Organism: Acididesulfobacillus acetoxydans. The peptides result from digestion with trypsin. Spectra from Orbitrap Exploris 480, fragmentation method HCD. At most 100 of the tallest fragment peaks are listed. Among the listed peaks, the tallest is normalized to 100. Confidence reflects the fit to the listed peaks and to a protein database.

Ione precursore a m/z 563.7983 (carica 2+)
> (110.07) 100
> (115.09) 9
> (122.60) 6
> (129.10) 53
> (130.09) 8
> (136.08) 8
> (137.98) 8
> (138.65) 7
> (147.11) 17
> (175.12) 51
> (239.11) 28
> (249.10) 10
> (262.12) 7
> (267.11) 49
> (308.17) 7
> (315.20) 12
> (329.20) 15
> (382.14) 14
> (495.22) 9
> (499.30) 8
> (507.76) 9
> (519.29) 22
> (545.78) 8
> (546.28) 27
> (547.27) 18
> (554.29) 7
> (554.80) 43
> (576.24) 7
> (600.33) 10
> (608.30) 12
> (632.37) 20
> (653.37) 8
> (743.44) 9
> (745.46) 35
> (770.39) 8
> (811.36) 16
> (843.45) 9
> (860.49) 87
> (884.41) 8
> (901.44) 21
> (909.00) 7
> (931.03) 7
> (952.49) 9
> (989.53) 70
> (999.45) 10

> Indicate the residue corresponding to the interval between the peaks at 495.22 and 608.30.
Subtraction gives 113.08, which matches the residue mass of leucine or isoleucine (L/I) (113.08).

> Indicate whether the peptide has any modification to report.
No.

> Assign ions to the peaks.
mz,ion
175.12,y1
519.29,y4
632.37,y5
745.46,y6
860.49,y7
989.53,y8
267.11,b2
382.14,b3
495.22,b4
608.30,b5
952.49,b8
308.17,y5-NH3²⁺
843.45,y7-NH3
249.10,b2-H2O
239.11,a2
554.80,p-H2O²⁺
110.07,H immonium

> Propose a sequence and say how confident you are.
{"HEDLLKTDR": "99%"}

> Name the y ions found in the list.
y1, y4, y5, y6, y7 and y8.

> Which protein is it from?
Urocanate hydratase (hutU, A0A8S0W209), residues 465 to 473.

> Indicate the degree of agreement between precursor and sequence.
Theoretical m/z 563.7962; mass error +3.7 ppm.

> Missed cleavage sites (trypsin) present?
Missed after K6; count 1.